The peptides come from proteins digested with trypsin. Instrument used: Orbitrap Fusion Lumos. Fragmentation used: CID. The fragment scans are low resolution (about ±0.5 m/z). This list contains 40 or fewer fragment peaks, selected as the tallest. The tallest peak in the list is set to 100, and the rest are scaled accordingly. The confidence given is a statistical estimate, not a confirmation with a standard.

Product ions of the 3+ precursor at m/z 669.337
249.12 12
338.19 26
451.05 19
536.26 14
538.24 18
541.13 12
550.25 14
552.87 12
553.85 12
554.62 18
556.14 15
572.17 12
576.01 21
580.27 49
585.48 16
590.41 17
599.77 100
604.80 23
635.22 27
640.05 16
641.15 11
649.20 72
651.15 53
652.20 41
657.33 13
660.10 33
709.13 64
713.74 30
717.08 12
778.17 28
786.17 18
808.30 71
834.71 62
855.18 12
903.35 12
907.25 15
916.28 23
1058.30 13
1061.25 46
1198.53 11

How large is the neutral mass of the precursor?
The calculation (m/z − 1.00728) × 3 returns 2004.989 Da.

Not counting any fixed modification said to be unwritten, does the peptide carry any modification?
Negative.

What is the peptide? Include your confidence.
YHPEGLTGPFVVEEIYR - 99%

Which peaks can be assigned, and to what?
y(2) at 338.19 | y(3) at 451.05 | b(10)-H2O^2 at 541.13 | b(10)^2 at 550.25 | a(5) at 556.14 | y(9)^2 at 576.01 | y(4) at 580.27 | b(11)^2 at 599.77 | y(10)^2 at 604.80 | b(12)^2 at 649.20 | y(5) at 709.13 | b(13)^2 at 713.74 | b(14)^2 at 778.17 | y(6) at 808.30 | b(15)^2 at 834.71 | b(8) at 855.18 | y(7) at 907.25 | b(16)^2 at 916.28 | b(11) at 1198.53

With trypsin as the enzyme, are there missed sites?
No, none.

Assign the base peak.
m/z 599.77: b(11)^2, the first 11 residues (YHPEGLTGPFV), charge 2+.

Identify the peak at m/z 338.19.
m/z 338.19 represents y(2), namely the last 2 residues (YR), charge 1+.

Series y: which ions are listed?
y2, y3, y4, y5, y6, y7, y9 and y10.